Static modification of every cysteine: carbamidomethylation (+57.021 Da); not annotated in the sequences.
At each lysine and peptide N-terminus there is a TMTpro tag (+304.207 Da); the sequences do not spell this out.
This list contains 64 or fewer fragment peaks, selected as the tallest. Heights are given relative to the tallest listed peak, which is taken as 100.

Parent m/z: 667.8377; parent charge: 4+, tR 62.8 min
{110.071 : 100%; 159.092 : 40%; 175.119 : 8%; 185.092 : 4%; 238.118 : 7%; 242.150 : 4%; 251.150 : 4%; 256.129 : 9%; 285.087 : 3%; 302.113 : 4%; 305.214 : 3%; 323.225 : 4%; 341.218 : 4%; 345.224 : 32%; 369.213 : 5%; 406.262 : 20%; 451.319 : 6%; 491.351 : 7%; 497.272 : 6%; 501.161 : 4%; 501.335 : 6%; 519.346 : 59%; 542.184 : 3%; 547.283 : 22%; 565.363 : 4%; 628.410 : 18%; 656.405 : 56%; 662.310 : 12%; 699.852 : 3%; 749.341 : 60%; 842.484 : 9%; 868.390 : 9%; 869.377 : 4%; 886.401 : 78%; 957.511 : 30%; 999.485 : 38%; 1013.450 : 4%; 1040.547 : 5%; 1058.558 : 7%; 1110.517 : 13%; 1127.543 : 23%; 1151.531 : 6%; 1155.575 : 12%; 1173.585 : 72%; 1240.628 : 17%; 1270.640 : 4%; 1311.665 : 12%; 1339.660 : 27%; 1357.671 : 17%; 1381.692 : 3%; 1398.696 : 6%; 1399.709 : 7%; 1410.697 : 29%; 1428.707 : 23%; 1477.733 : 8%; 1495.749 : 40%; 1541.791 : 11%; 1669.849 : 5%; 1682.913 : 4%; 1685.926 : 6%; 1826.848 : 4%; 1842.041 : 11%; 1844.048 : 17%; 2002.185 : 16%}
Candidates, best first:
* TLHWDTDPSALQLHSDSDLGR	99%
Elemental formula: C109[13C]7H179N31[15N]2O39
Mass error: +0.1 ppm
Intensity explained: 91%
Bond coverage: 18 of 20
Protein: Cytoplasmic dynein 1 intermediate chain 2 (Dync1i2, Q62871)
Residues: 113-133
Measured neutral mass: 2667.322 Da
Fragment annotation: 175.119 (y1); 345.224 (y3); 547.283 (y5); 662.310 (y6); 749.341 (y7); 886.401 (y8); 999.485 (y9); 1127.543 (y10); 1240.628 (y11); 1311.665 (y12); 1398.696 (y13); 699.852 (y13²⁺); 1495.749 (y14); 1826.848 (y17); 406.262 (b1); 519.346 (b2); 656.405 (b3); 842.484 (b4); 957.511 (b5); 1058.558 (b6); 1173.585 (b7); 1270.640 (b8); 1357.671 (b9); 1428.707 (b10); 1541.791 (b11); 1669.849 (b12); 868.390 (y8-H2O); 869.377 (y8-NH3); 1110.517 (y10-NH3); 1477.733 (y14-H2O); 501.335 (b2-H2O); 1040.547 (b6-H2O); 1155.575 (b7-H2O); 1339.660 (b9-H2O); 1410.697 (b10-H2O); 491.351 (a2); 628.410 (a3); 185.092 (internal-PS); 238.118 (internal-PSA-H2O); 242.150 (internal-LQ); 251.150 (internal-LH); 256.129 (internal-PSA); 302.113 (internal-WD); 369.213 (internal-PSAL); 497.272 (internal-PSALQ); 110.071 (imm(H)); 159.092 (imm(W)); 305.214 (cleaved tag); 1399.709 (y13 isotope)

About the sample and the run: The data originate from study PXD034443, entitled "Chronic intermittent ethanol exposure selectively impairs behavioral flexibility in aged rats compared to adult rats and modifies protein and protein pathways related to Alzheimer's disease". The sample is from Rattus norvegicus. Experimental condition: material: hippocampus; time: aged (70 weeks old at start); tmt mix: ethanol gavage and water gavage rats; fraction: 20. The peptides come from proteins digested with trypsin. The peptides were measured on Q Exactive HF.